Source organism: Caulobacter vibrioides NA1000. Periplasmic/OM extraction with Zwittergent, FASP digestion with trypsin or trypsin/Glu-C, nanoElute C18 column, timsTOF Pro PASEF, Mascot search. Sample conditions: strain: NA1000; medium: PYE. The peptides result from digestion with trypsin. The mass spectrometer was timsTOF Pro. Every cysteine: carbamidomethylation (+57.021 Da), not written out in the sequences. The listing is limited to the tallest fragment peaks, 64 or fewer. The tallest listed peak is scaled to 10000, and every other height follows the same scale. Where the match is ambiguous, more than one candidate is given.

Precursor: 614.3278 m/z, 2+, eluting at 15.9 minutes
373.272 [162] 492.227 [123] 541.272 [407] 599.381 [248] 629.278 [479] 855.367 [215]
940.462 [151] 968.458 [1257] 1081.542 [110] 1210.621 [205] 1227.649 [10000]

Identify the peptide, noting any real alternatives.
YGDRHPELLK
Confidence in the match: 0.99
Runners-up: -

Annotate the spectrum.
{"1227.649": "precursor", "968.458": "b8", "629.278": "b5", "541.272": "b9++", "599.381": "y5", "855.367": "b7", "940.462": "a8", "492.227": "b4", "1081.542": "b9"}

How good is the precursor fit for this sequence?
A theoretical m/z of 614.3277 puts the error at +0.2 ppm.

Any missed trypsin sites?
The chain stayed uncut after R4, which makes 1.

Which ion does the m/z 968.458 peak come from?
m/z 968.458 is identified as b8, representing the first 8 residues (YGDRHPEL), charge 1+.

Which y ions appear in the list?
y5.